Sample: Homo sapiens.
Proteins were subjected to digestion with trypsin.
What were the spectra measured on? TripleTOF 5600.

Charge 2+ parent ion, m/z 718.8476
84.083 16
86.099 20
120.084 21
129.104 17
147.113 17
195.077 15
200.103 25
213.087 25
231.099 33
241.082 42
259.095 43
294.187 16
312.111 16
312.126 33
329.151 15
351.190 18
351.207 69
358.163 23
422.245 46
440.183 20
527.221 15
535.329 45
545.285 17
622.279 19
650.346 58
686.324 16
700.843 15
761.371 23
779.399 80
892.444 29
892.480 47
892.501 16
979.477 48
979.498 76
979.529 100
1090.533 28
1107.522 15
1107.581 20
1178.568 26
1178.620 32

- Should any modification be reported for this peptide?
  No.

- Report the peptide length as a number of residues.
  Length: 13 residues.

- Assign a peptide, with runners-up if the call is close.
  EEAQSLEDLAGFK (99%)

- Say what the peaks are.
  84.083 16 ?
86.099 20 immonium L/I
120.084 21 immonium F
129.104 17 y1-H2O+
147.113 17 y1+
195.077 15 ?
200.103 25 internal AQ
213.087 25 ?
231.099 33 a2+
241.082 42 b2-H2O+
259.095 43 b2+
294.187 16 y2+
312.111 16 ?
312.126 33 b3-H2O+
329.151 15 internal EAQ
351.190 18 ?
351.207 69 y3+
358.163 23 internal LED
422.245 46 y4+
440.183 20 b4-H2O+
527.221 15 b5-H2O+
535.329 45 y5+
545.285 17 y10-H2O++
622.279 19 ?
650.346 58 y6+
686.324 16 ?
700.843 15 ?
761.371 23 y7-H2O+
779.399 80 y7+
892.444 29 ?
892.480 47 y8+
892.501 16 ?
979.477 48 ?
979.498 76 y9+
979.529 100 ?
1090.533 28 y10-NH3+
1107.522 15 ?
1107.581 20 y10+
1178.568 26 ?
1178.620 32 y11+

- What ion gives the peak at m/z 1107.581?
  The peak at m/z 1107.581 is the ion y10+, which here means the last 10 residues (QSLEDLAGFK), charge 1+.

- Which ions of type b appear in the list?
  b2.